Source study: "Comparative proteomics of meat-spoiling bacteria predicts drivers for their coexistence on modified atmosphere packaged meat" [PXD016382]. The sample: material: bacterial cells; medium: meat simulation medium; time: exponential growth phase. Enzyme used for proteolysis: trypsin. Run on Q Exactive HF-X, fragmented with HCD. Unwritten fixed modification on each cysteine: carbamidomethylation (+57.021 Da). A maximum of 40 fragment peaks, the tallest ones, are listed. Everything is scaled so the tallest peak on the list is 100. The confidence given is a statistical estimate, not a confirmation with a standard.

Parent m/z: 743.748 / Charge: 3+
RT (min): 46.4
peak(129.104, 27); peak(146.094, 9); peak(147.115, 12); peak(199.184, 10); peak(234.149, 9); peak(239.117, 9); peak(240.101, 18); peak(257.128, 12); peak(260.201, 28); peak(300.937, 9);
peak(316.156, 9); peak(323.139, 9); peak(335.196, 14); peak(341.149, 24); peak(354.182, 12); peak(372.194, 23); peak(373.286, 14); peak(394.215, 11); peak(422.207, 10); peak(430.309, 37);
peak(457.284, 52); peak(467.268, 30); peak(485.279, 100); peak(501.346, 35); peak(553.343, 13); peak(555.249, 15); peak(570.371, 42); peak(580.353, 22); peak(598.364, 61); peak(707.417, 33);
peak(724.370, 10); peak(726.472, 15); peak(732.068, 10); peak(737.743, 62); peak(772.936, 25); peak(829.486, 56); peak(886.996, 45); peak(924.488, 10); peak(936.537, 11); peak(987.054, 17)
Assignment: QQTVDLMGTGQLKPQGIVTSK
Match confidence: very likely
Monoisotopic mass: 2228.1835 Da; Share of listed intensity explained: 41%; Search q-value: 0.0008; Peptide ends: one end was not made by the enzyme; Residues the ladder does not order: D5-L6, G8-K13, P14-V18
Fragment matches:
peak(129.104, 27) "y1-H2O"; peak(146.094, 9) "n/a"; peak(147.115, 12) "y1"; peak(199.184, 10) "n/a"; peak(234.149, 9) "y2"; peak(239.117, 9) "b2-H2O"; peak(240.101, 18) "b2-NH3"; peak(257.128, 12) "b2"; peak(260.201, 28) "n/a"; peak(300.937, 9) "n/a";
peak(316.156, 9) "int(TVD)"; peak(323.139, 9) "n/a"; peak(335.196, 14) "y3"; peak(341.149, 24) "b3-NH3"; peak(354.182, 12) "n/a"; peak(372.194, 23) "n/a"; peak(373.286, 14) "n/a"; peak(394.215, 11) "n/a"; peak(422.207, 10) "n/a"; peak(430.309, 37) "n/a";
peak(457.284, 52) "n/a"; peak(467.268, 30) "n/a"; peak(485.279, 100) "n/a"; peak(501.346, 35) "n/a"; peak(553.343, 13) "n/a"; peak(555.249, 15) "b5-NH3"; peak(570.371, 42) "n/a"; peak(580.353, 22) "n/a"; peak(598.364, 61) "n/a"; peak(707.417, 33) "y14^2";
peak(724.370, 10) "n/a"; peak(726.472, 15) "n/a"; peak(732.068, 10) "n/a"; peak(737.743, 62) "precursor-H2O^3"; peak(772.936, 25) "y15^2"; peak(829.486, 56) "y8"; peak(886.996, 45) "y17^2"; peak(924.488, 10) "n/a"; peak(936.537, 11) "y18^2"; peak(987.054, 17) "y19^2"